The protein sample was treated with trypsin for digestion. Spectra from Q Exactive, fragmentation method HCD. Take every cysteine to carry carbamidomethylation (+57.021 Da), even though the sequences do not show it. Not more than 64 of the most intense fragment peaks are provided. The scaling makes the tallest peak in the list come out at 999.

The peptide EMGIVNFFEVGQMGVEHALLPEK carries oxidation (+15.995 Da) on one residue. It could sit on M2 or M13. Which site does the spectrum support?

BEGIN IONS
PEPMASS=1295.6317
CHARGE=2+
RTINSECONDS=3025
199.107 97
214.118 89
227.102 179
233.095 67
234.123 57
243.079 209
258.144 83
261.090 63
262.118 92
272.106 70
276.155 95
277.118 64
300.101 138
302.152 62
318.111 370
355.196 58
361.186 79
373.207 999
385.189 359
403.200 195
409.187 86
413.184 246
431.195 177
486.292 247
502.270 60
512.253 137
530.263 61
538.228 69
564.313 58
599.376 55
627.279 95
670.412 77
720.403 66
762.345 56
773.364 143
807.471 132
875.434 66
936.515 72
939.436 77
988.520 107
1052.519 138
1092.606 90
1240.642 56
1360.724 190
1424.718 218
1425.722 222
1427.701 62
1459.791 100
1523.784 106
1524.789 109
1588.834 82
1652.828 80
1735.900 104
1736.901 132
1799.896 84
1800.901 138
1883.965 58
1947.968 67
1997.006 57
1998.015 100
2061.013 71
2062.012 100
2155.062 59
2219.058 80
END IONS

Evidence: b3 at 318.111, b4 at 431.195 and y13 at 1424.718. Fits M13. Does not fit M2. The modified site is M13, giving EMGIVNFFEVGQM[+15.9949]GVEHALLPEK.

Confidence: almost certain
Assignments: 276.155 = y2, 373.207 = y3, 486.292 = y4, 599.376 = y5, 670.412 = y6, 807.471 = y7, 936.515 = y8, 1092.606 = y10, 1424.718 = y13, 1523.784 = y14, 1652.828 = y15, 1799.896 = y16, 2061.013 = y18, 261.090 = b2, 318.111 = b3, 431.195 = b4, 530.263 = b5, 258.144 = y2-H2O, 355.196 = y3-H2O, 1360.724 = y13-CH4SO, 1459.791 = y14-CH4SO, 1588.834 = y15-CH4SO, 1735.900 = y16-CH4SO, 1997.006 = y18-CH4SO, 243.079 = b2-H2O, 300.101 = b3-H2O, 413.184 = b4-H2O, 512.253 = b5-H2O, 627.279 = b6-NH3, 773.364 = b7-H2O, 233.095 = a2, 403.200 = a4, 502.270 = a5, 199.107 = int(PE-CO), 214.118 = int(VN), 227.102 = int(PE), 234.123 = int(NF-CO), 262.118 = int(NF), 277.118 = int(FE), 302.152 = int(MGI), 361.186 = int(VNF), 409.187 = int(NFF), 538.228 = int(NFFE), 1425.722 = y13 M+1, 1524.789 = y14 M+1, 1736.901 = y16-CH4SO M+1, 1800.901 = y16 M+1, 1998.015 = y18-CH4SO M+1, 2062.012 = y18 M+1